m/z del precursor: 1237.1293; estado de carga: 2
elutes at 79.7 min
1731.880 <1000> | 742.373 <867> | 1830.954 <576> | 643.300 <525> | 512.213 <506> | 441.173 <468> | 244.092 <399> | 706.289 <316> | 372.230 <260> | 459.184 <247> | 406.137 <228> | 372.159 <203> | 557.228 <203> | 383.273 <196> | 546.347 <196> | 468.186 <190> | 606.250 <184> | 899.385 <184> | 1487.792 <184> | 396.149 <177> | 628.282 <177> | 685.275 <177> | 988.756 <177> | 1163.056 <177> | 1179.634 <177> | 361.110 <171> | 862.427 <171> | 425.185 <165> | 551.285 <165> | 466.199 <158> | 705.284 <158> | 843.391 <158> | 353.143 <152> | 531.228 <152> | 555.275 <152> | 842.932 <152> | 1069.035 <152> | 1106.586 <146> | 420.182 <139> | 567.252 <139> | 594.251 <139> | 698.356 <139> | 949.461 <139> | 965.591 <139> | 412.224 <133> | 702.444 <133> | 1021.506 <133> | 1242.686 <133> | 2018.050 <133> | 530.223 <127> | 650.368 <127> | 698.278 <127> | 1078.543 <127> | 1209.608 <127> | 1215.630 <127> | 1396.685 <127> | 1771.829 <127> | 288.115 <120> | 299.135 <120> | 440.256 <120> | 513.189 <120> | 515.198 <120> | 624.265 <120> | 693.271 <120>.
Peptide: DQNTAIVGSTTGSNYYVRILSTI (prob. 0.90)
Elemental formula: C107H173N29O38 | Theoretical neutral mass: 2472.2496 Da | Error: -2.3 ppm | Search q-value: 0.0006 | Measured neutral mass: 2472.244 Da
Fragment assignments: 244.092 (b2) | 383.273 (int. RIL) | 441.173 (b4-H2O) | 459.184 (b4) | 512.213 (b5-H2O) | 513.189 (b5-NH3) | 530.223 (b5) | 546.347 (y5) | 643.300 (b6) | 702.444 (y6) | 742.373 (b7) | 1069.035 (b20-NH3++) | 1106.586 (y21-H2O++) | 1163.056 (b22-NH3++) | 1179.634 (y22++) | 1731.880 (y16) | 1771.829 (b17) | 1830.954 (y17)

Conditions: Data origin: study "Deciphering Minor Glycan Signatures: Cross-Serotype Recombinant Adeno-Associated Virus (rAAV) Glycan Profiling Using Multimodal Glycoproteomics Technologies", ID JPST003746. The enzyme used for digestion was Asp-N. Instrument: timsTOF fleX MALDI-2.